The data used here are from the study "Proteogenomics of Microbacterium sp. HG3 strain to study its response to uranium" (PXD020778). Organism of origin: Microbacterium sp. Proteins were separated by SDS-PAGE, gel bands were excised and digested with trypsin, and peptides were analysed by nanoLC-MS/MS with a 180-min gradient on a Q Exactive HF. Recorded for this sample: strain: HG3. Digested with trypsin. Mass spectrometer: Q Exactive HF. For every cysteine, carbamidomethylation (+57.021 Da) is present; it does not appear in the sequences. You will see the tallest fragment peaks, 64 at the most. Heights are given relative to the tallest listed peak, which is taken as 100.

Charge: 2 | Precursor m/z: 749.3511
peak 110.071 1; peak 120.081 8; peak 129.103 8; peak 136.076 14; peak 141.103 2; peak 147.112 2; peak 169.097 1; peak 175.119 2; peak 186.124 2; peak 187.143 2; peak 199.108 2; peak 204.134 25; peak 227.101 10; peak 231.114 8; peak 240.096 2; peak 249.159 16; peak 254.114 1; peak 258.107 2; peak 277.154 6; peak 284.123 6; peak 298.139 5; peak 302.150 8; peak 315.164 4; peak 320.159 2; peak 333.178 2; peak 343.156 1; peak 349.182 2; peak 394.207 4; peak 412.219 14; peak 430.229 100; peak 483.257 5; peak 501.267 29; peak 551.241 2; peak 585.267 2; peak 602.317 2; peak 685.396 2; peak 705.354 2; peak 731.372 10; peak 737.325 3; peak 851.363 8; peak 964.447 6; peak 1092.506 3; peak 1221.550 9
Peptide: YIEQLNWSDSSR (0.99)
Formula: C65H96N18O23
Mass error: -1.3 ppm
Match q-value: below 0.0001
Ion assignments:
peak 110.071 1 = none; peak 120.081 8 = none; peak 129.103 8 = none; peak 136.076 14 = imm(Y); peak 141.103 2 = none; peak 147.112 2 = none; peak 169.097 1 = none; peak 175.119 2 = y1; peak 186.124 2 = none; peak 187.143 2 = none; peak 199.108 2 = none; peak 204.134 25 = none; peak 227.101 10 = none; peak 231.114 8 = none; peak 240.096 2 = none; peak 249.159 16 = a2; peak 254.114 1 = none; peak 258.107 2 = none; peak 277.154 6 = b2; peak 284.123 6 = none; peak 298.139 5 = none; peak 302.150 8 = none; peak 315.164 4 = none; peak 320.159 2 = none; peak 333.178 2 = none; peak 343.156 1 = none; peak 349.182 2 = y3; peak 394.207 4 = none; peak 412.219 14 = none; peak 430.229 100 = none; peak 483.257 5 = none; peak 501.267 29 = none; peak 551.241 2 = y5; peak 585.267 2 = none; peak 602.317 2 = none; peak 685.396 2 = none; peak 705.354 2 = none; peak 731.372 10 = none; peak 737.325 3 = y6; peak 851.363 8 = y7; peak 964.447 6 = y8; peak 1092.506 3 = y9; peak 1221.550 9 = y10